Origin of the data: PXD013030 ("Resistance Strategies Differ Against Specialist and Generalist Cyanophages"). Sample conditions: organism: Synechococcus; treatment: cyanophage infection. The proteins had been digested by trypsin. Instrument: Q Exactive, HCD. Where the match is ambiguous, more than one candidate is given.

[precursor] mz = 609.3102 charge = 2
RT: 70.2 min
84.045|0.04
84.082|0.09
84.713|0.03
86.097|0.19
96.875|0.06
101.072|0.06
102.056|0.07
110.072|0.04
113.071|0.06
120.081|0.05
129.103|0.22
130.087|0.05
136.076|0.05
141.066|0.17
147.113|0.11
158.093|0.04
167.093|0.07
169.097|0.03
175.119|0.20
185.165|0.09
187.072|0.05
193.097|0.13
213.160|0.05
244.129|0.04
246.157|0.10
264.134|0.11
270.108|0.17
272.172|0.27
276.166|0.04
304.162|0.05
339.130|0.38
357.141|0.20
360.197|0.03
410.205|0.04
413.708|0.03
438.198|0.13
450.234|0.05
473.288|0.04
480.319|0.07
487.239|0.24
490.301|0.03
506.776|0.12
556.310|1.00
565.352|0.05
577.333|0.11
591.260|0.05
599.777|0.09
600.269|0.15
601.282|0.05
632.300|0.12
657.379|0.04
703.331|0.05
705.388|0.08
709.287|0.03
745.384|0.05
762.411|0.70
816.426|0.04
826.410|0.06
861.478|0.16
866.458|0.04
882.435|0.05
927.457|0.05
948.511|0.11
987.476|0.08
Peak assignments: 762.411 y7 | 339.130 b4-H2O | 175.119 y1 | 357.141 b4 | 86.097 immonium L/I | 141.066 b2 | 270.108 b3 | 861.478 y8 | 438.198 b5-H2O | 948.511 y9 | 577.333 y5 | 705.388 y6 | 102.056 immonium E | 113.071 a2 | 101.072 immonium Q | 745.384 y7-NH3 | 158.093 y1-NH3 | 84.045 b1 | 276.166 y2 | 244.129 SVG internal | 490.301 y4
Match: (+26)-GGESVGQSTLTR
P(correct): 90%
Modified residues: an acetaldehyde adduct on the N-terminus; Monoisotopic mass: 1216.6048 Da; Precursor mass error: +0.9 ppm; Intensity explained: 42%; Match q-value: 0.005